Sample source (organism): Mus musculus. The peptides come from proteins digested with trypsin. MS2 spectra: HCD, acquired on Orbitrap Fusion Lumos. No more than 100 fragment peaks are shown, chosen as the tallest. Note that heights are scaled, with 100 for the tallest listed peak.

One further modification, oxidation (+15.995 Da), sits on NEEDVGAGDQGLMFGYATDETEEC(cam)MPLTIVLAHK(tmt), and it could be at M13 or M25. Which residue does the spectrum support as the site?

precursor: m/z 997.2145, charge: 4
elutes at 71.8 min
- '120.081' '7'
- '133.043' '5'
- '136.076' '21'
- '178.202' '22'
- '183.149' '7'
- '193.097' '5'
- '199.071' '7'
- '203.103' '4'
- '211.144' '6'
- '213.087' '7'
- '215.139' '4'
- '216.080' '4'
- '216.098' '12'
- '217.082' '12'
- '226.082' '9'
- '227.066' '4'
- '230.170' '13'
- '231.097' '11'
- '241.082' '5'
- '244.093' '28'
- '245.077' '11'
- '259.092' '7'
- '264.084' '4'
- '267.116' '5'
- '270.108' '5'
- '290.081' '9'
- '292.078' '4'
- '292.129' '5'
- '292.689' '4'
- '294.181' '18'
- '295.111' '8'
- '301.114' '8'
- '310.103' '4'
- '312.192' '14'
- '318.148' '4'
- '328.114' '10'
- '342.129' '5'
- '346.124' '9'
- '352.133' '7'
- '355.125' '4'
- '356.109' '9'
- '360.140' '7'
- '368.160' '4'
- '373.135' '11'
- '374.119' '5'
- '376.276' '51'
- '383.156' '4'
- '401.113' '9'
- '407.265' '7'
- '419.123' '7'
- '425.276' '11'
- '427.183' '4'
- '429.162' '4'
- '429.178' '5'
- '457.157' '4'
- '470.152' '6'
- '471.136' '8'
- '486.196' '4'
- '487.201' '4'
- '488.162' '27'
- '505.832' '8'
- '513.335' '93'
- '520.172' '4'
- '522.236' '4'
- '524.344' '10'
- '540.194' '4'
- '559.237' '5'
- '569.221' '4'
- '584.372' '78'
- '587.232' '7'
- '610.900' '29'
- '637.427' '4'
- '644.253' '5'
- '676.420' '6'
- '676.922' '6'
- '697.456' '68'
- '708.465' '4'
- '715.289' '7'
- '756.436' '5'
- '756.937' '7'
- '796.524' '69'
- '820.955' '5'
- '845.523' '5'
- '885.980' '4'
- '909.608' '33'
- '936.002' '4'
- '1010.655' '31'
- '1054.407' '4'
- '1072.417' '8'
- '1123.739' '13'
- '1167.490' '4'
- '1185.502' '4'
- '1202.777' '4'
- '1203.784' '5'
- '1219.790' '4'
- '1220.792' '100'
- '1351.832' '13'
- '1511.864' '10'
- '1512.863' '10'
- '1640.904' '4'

M13 carries the modification: NEEDVGAGDQGLM(ox)FGYATDETEEC(cam)MPLTIVLAHK(tmt). With the modification on M13 there is a fit to y10++ at 676.420, y10 at 1351.832 and y11 at 1511.864; with it on M25 there is not.

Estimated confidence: 0.99
Peak assignments: 120.081: F immonium | 133.043: C(cam) immonium | 136.076: Y immonium | 183.149: int(PL-CO) | 199.071: int(TD-H2O) | 203.103: int(ET-CO) | 211.144: int(PL) | 213.087: int(ET-H2O) | 215.139: int(LT) | 216.098: a2 | 217.082: int(TD) | 226.082: b2-H2O | 227.066: b2-NH3 | 230.170: tag ion | 231.097: int(ET) | 241.082: int(EE-H2O) | 244.093: b2 | 245.077: int(ED) | 259.092: int(EE) | 264.084: int(C(cam)M-CO) | 267.116: int(M(ox)F-CO) | 290.081: int(EC(cam)) | 292.078: int(C(cam)M) | 292.129: int(GYA) | 292.689: y3++ | 294.181: int(PLT-H2O) | 295.111: int(M(ox)F) | 301.114: int(GDQ) | 312.192: int(PLT) | 318.148: int(GLM(ox)) | 328.114: int(TDE-H2O) | 342.129: int(ETE-H2O) | 346.124: int(TDE) | 352.133: int(M(ox)FG) | 355.125: b3-H2O | 356.109: b3-NH3 | 360.140: int(ETE) | 368.160: int(FGY) | 373.135: b3 | 374.119: int(EED) | 376.276: y1 | 401.113: int(EEC(cam)-H2O) | 419.123: int(EEC(cam)) | 425.276: int(PLTI) | 470.152: b4-H2O | 471.136: b4-NH3 | 488.162: b4 | 505.832: y7++ | 513.335: y2 | 520.172: int(TEEC(cam)) | 524.344: int(PLTIV) | 559.237: a5 | 569.221: b5-H2O | 584.372: y3 | 587.232: b5 | 610.900: y9++ | 637.427: int(PLTIVL) | 644.253: b6 | 676.420: y10++ | 676.922: y10++ 13C | 697.456: y4 | 715.289: b7 | 756.436: y11++ | 756.937: y11++ 13C | 796.524: y5 | 820.955: y12++ | 909.608: y6 | 936.002: y14++ | 1010.655: y7 | 1054.407: b11-H2O | 1072.417: b11 | 1123.739: y8 | 1167.490: b12-H2O | 1185.502: b12 | 1202.777: y9-H2O | 1203.784: y9-H2O 13C | 1220.792: y9 | 1351.832: y10 | 1511.864: y11 | 1512.863: y11 13C | 1640.904: y12